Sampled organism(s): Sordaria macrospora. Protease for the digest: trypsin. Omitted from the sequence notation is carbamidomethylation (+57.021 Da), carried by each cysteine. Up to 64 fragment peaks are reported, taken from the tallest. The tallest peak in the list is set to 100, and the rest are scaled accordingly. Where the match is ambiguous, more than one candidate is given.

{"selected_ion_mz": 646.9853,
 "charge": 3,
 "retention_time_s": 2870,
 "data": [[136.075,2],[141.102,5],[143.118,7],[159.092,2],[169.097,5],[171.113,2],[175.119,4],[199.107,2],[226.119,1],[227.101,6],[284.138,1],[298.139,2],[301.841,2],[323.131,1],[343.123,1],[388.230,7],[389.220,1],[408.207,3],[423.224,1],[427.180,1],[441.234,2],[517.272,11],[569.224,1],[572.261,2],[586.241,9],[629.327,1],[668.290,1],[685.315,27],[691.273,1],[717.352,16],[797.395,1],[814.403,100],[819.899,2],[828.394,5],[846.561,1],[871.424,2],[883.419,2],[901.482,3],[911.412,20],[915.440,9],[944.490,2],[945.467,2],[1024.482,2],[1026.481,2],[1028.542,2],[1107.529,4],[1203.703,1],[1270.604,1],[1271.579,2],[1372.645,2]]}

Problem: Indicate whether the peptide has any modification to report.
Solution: Yes, record acetylation on the N-terminus.

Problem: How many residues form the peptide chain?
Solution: Residue count: 18.

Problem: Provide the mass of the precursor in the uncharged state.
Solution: Subtract 1.00728 from the m/z and multiply the result by 3: 1937.934 Da.

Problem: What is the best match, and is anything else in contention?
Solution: [Acetyl]-ADNKDVPELTPAEEAAAR
P(correct): 0.99
Other candidates: none found

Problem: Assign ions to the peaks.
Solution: y8 814.403, b6 685.315, b8 911.412, y7 717.352, y5 517.272, y9 915.440, b5 586.241, y4 388.230, internal PE 227.101, internal PA 169.097, internal PA-CO 141.102, y1 175.119, b10-H2O 1107.529, internal TP-CO 171.113, b9 1024.482, internal PAE 298.139, y10 1028.542, internal PELT 441.234, a8 883.419, internal TP 199.107, b6-NH3 668.290, internal PAEE 427.180, b5-NH3 569.224, b3 343.123

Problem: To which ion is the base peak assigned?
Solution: Ion y8 is the peak at m/z 814.403: the last 8 residues (PAEEAAAR), charge 1+.

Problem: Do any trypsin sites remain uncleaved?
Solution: 1 in total, after K4.

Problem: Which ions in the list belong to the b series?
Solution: b3, b5, b6, b8 and b9.